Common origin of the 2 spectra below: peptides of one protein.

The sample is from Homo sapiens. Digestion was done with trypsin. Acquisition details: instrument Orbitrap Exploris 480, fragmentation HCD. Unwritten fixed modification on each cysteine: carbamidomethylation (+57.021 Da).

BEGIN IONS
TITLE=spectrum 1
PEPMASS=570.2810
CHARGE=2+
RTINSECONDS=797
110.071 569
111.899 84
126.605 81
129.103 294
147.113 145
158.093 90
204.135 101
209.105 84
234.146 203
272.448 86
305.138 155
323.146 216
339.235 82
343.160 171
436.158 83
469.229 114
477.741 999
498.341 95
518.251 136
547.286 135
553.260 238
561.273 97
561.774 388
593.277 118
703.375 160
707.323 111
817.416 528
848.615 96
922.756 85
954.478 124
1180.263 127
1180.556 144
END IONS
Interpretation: NAHNGVNQASK (prob. 0.99)
Explained peaks: y1+ +K = 147.113, y2+ +S = 234.146, y5+ +NQA = 547.286, y7+ +GV = 703.375, y8+ +N = 817.416, y9+ +H = 954.478, y9++ = 477.741, b3+ +NAH = 323.146, b6+ +NGV = 593.277, b7+ +N = 707.323, y1-H2O+ = 129.103, y9-NH3++ = 469.229, b3-H2O+ = 305.138, a2+ = 158.093, precursor-H2O++ = 561.273, precursor-NH3++ = 561.774, int. AH = 209.105, Imm-H = 110.071

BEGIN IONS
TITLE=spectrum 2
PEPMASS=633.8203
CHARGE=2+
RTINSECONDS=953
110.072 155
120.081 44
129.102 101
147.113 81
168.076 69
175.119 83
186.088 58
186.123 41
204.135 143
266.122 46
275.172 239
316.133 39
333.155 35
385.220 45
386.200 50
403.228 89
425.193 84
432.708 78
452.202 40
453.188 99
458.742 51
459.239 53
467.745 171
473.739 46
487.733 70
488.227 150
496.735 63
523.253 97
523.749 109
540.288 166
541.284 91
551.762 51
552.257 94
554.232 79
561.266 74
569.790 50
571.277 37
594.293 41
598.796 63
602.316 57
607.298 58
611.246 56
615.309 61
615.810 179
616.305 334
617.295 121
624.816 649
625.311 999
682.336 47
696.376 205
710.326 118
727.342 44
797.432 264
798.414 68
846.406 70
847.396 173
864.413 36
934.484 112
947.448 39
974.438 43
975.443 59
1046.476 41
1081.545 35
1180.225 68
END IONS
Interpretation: QGFHTGVHQAGK (prob. 0.99)
Explained peaks: y1+ +K = 147.113, y2+ +G = 204.135, y3+ +A = 275.172, y4+ +Q = 403.228, y5+ +H = 540.288, y7+ +GV = 696.376, y8+ +T = 797.432, y9+ +H = 934.484, y9++ = 467.745, y10+ +F = 1081.545, y10++ = 541.284, y11++ +G = 569.790, b2+ +QG = 186.088, b3+ +F = 333.155, b7+ = 727.342, b8+ +H = 864.413, b8++ = 432.708, b9++ +Q = 496.735, y1-H2O+ = 129.102, y2-H2O+ = 186.123, y4-H2O+ = 385.220, y4-NH3+ = 386.200, y5-NH3+ = 523.253, y9-H2O++ = 458.742, y9-NH3++ = 459.239, b2-H2O+ = 168.076, b3-NH3+ = 316.133, b4-H2O+ = 452.202, b4-NH3+ = 453.188, b5-NH3+ = 554.232, b6-NH3+ = 611.246, b7-NH3+ = 710.326, b8-H2O+ = 846.406, b8-NH3+ = 847.396, b9-NH3+ = 975.443, b9-H2O++ = 487.733, b9-NH3++ = 488.227, b10-NH3+ = 1046.476, b10-NH3++ = 523.749, b11-H2O++ = 551.762, b11-NH3++ = 552.257, precursor-H2O++ = 624.816, precursor-NH3++ = 625.311, int. HQ = 266.122, Imm-H = 110.072, Imm-F = 120.081

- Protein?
  Suprabasin (SBSN, Q6UWP8).

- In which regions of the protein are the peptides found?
  QGFHTGVHQAGK (478-489), NAHNGVNQASK (529-539).

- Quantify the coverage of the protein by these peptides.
  Residue count: 23 covered of 590 total (4%).